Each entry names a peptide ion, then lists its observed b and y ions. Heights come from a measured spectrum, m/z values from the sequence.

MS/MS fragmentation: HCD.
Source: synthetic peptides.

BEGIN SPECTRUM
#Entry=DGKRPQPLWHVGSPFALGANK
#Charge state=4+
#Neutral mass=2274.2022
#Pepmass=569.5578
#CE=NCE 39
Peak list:
147.113  100 [y1],
195.111  9 [y4 2+],
261.156  34 [y2],
332.193  14 [y3],
389.214  51 [y4],
390.212  8 [b7 2+],
405.884  9 [b10 3+],
481.259  27 [y10 2+],
502.298  27 [y5],
573.336  29 [y6],
608.323  56 [b10 2+],
657.857  16 [b11 2+],
672.359  11 [b19 3+],
710.373  11 [b20 3+],
720.404  17 [y7],
729.884  19 [b13 2+],
851.944  9 [b15 2+],
887.463  8 [b16 2+],
1078.579  12 [b9]
END SPECTRUM

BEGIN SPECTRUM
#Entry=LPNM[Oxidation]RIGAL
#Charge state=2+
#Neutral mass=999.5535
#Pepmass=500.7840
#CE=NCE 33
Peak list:
132.102  29 [y1],
203.139  6 [y2],
211.144  7 [b2],
314.665  4 [b5 2+],
395.716  2 [y7 2+],
435.237  5 [b8 2+],
444.242  100 [y8 2+],
529.346  6 [y5],
628.324  3 [b5],
676.381  11 [y6],
790.424  39 [y7],
869.466  4 [b8],
887.477  20 [y8]
END SPECTRUM

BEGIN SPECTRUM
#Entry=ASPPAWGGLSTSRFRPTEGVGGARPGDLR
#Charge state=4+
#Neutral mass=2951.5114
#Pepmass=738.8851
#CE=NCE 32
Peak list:
159.076  2 [b2],
175.119  5 [y1],
256.129  1 [b3],
279.156  1 [y5 2+],
288.203  100 [y2],
353.182  1 [b4],
460.251  1 [y4],
513.278  1 [y15 3+],
527.791  1 [y11 2+],
557.304  2 [y5],
562.301  1 [y16 3+],
610.298  1 [b6],
614.334  1 [y17 3+],
667.320  1 [b7],
691.363  3 [y14 2+],
706.038  1 [y20 3+],
708.357  1 [b14 2+],
762.740  1 [y22 3+],
781.747  3 [y23 3+],
786.408  1 [b15 2+],
799.412  2 [b24 3+],
837.425  7 [b9],
843.774  2 [y24 3+],
867.453  2 [y25 3+],
885.458  1 [b17 2+],
889.112  35 [b27 3+],
899.804  8 [y26 3+],
926.807  2 [b28 3+],
932.155  2 [y27 3+],
949.979  1 [b18 2+],
1198.615  1 [b24 2+]
END SPECTRUM

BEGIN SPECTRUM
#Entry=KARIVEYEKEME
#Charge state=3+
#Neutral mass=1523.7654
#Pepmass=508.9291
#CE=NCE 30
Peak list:
148.060  100 [y1],
279.101  42 [y2],
284.700  14 [b5 2+],
349.221  17 [b6 2+],
414.676  9 [y6 2+],
430.753  5 [b7 2+],
495.274  17 [b8 2+],
536.238  22 [y4],
559.322  16 [b9 2+],
568.393  9 [b5],
623.843  47 [b10 2+],
663.324  8 [y10 2+],
665.281  20 [y5],
689.363  65 [b11 2+],
698.842  100 [y11 2+],
828.344  25 [y6],
860.499  4 [b7],
957.387  11 [y7],
989.541  19 [b8]
END SPECTRUM

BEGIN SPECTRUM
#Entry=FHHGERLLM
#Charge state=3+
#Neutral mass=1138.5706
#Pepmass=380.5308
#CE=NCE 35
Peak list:
150.058  56 [y1],
211.600  5 [b3 2+],
240.111  4 [b4 2+],
263.142  5 [y2],
285.135  100 [b2],
382.683  43 [b6 2+],
422.194  12 [b3],
428.229  14 [y7 2+],
439.225  12 [b7 2+],
532.328  7 [y4],
608.258  3 [b5],
661.370  8 [y5],
718.392  50 [y6],
764.359  5 [b6],
855.451  23 [y7]
END SPECTRUM

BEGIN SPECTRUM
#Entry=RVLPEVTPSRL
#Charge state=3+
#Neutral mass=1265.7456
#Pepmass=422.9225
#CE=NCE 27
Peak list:
132.102  1 [y1],
185.134  1 [b3 2+],
233.660  3 [b4 2+],
236.648  24 [y4 2+],
256.177  1 [b2],
287.171  8 [y5 2+],
288.203  1 [y2],
298.182  3 [b5 2+],
347.716  1 [b6 2+],
369.261  28 [b3],
375.235  8 [y3],
398.240  12 [b7 2+],
449.753  1 [y8 2+],
466.314  1 [b4],
472.288  100 [y4],
573.336  34 [y5],
595.356  82 [b5],
672.404  10 [y6],
694.425  40 [b6],
795.472  4 [b7],
801.446  1 [y7]
END SPECTRUM

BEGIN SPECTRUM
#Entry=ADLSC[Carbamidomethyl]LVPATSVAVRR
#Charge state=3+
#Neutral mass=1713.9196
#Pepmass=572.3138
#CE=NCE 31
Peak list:
175.119  3 [y1],
187.071  8 [b2],
300.155  7 [b3],
387.187  4 [b4],
478.785  54 [y9 2+],
528.320  38 [y10 2+],
584.862  43 [y11 2+],
664.877  62 [y12 2+],
708.393  100 [y13 2+],
764.935  19 [y14 2+],
822.448  5 [y15 2+],
956.564  13 [y9]
END SPECTRUM

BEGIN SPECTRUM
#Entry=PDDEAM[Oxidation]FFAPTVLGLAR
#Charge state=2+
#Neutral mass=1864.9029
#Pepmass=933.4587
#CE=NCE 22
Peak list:
175.119  11 [y1],
213.087  3 [b2],
246.156  12 [y2],
328.114  9 [b3],
359.240  2 [y3],
416.262  21 [y4],
457.157  22 [b4],
528.194  27 [b5],
529.346  17 [y5],
628.414  3 [y6],
675.229  34 [b6],
705.384  2 [y13 2+],
822.297  37 [b7],
826.515  100 [y8],
897.552  80 [y9],
969.366  39 [b8],
1040.403  47 [b9],
1044.620  54 [y10],
1191.688  33 [y11],
1337.572  4 [b12],
1338.724  16 [y12],
1409.761  10 [y13],
1450.656  7 [b13],
1620.761  3 [b15],
1691.799  3 [b16]
END SPECTRUM

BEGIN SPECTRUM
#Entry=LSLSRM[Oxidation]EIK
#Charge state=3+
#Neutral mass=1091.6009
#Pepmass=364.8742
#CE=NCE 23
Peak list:
147.113  4 [y1],
201.123  6 [b2],
260.197  6 [y2],
390.208  7 [y6 2+],
417.213  1 [b7 2+],
446.750  34 [y7 2+],
490.266  100 [y8 2+],
779.408  1 [y6],
833.419  2 [b7]
END SPECTRUM

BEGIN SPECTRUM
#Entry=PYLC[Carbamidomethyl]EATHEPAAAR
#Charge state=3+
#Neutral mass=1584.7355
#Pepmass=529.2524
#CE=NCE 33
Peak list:
175.119  25 [y1],
243.145  11 [y5 2+],
261.123  33 [b2],
317.193  5 [y3],
374.207  7 [b3],
376.196  14 [y7 2+],
388.230  7 [y4],
426.720  5 [y8 2+],
462.238  7 [y9 2+],
485.283  100 [y5],
486.716  10 [b8 2+],
526.760  6 [y10 2+],
551.237  12 [b9 2+],
606.775  40 [y11 2+],
614.326  36 [y6],
663.317  62 [y12 2+],
734.318  5 [b6],
744.849  40 [y13 2+],
751.385  17 [y7],
835.365  6 [b7],
852.432  13 [y8],
923.469  9 [y9],
1052.512  6 [y10]
END SPECTRUM

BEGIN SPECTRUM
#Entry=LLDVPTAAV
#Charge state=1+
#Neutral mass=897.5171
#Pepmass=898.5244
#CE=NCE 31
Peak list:
118.086  1 [y1],
189.123  5 [y2],
227.175  11 [b2],
260.160  8 [y3],
342.202  59 [b3],
361.208  4 [y4],
441.271  6 [b4],
458.261  100 [y5],
538.324  1 [b5],
557.329  3 [y6],
639.371  1 [b6],
710.408  2 [b7],
781.445  2 [b8]
END SPECTRUM